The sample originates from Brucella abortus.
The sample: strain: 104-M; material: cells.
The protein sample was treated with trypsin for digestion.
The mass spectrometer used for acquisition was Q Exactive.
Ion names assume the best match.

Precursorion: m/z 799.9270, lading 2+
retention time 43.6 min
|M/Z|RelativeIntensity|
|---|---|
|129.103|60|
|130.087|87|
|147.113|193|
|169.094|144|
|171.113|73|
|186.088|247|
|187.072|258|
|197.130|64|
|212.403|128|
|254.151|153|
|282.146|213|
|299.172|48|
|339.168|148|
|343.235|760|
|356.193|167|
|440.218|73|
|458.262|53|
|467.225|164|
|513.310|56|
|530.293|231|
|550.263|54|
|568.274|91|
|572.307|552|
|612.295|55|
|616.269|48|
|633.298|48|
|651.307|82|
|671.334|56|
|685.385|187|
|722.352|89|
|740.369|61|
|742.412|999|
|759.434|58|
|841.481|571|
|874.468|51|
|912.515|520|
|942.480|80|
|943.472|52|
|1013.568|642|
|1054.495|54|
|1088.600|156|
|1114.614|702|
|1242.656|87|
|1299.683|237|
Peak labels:
- 147.113: y1 +K
- 343.235: y3 +PV
- 458.262: y4 +D
- 572.307: y6 +GG
- 685.385: y7 +I
- 742.412: y8 +G
- 841.481: y9 +V
- 912.515: y10 +A
- 1013.568: y11 +T
- 1114.614: y12 +T
- 1299.683: y14 +GQ
- 187.072: b2 +EG
- 129.103: y1-H2O
- 130.087: y1-NH3
- 282.146: b3-H2O
- 339.168: b4-H2O
- 467.225: b5-H2O
- 568.274: b6-H2O
- 171.113: internal GL
- 186.088: internal GQ
- 197.130: internal PV
- 299.172: internal LGQ
- 356.193: internal GLGQ
Interpretation: EGLGQTTAVGIGGDPVK (0.99)
Modifications: none; Elemental formula: C68H115N19O25; Calculated monoisotopic mass: 1597.8312 Da; Bonds covered: 12 of 16; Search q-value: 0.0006; From protein: Succinate--CoA ligase [ADP-forming] subunit alpha (sucD, Q57AX3); Order taken from the database: E1-G2, G4-Q5, P15-V16